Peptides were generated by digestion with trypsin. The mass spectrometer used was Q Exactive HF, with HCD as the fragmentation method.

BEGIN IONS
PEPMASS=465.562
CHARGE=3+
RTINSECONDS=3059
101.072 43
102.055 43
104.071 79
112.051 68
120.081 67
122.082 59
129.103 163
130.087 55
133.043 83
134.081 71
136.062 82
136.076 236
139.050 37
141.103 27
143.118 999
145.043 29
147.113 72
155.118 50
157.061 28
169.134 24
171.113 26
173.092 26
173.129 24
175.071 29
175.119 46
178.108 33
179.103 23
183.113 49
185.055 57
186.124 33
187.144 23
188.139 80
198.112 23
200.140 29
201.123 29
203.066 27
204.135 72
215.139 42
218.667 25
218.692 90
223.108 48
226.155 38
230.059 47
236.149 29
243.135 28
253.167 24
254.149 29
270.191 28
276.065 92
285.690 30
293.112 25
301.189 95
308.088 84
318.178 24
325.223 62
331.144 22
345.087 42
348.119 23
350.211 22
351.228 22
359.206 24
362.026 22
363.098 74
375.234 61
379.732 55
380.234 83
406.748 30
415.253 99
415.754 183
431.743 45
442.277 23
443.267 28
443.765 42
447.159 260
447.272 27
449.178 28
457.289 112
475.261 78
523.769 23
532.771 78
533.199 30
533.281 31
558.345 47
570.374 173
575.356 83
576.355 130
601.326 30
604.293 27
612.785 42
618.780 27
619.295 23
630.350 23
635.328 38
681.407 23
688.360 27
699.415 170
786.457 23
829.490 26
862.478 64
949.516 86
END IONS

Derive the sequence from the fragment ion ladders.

With m/z 465.562 and charge 3+, the precursor has a neutral mass of 1393.664 Da.

From the C-terminus, the y series, with water plus one proton (19.018) as its origin:
y1 147.113: +128.095 = K
y2 204.135: +57.022 = G
y3 301.189: +97.054 = P
y4 457.289: +156.100 = R
y5 570.374: +113.085 = L/I
y6 699.415: +129.041 = E
y7 862.478: +163.063 = Y
y8 949.516: +87.038 = S
Delta mass, final y ion to intact peptide (MH+): 445.16 = a gap, not read here

b ladder, read from the N-terminal end, beginning with a proton (1.007):
b1 171.113: +170.106 = L/I with the terminal +57.02
b2 331.144: +160.031 = C(+57.02)
b4 533.199: +202.055 = a gap, perhaps D + S

Given the precursor mass, the b ion at 331.144 and the y ion at 949.516 break bonds that are 115.02 apart: D

Peptide match (cam)-LC(cam)DSYEIRPGK; calc. mass 1393.666 Da. These steps cannot tell L from I.

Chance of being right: 0.90
Fragment matches: 102.055: immonium E, 129.103: y1-H2O, 130.087: y1-NH3, 133.043: immonium C(cam), 136.076: immonium Y, 143.118: a1, 147.113: y1, 171.113: b1, 186.124: y2-H2O, 204.135: y2, 285.690: y5 2+, 301.189: y3, 331.144: b2, 345.087: int. C(cam)DS-H2O, 350.211: y6 2+, 363.098: int. C(cam)DS, 431.743: y7 2+, 457.289: y4, 475.261: y8 2+, 523.769: y9-H2O 2+, 532.771: y9 2+, 533.199: b4, 570.374: y5, 612.785: y10 2+, 681.407: y6-H2O, 699.415: y6, 862.478: y7, 949.516: y8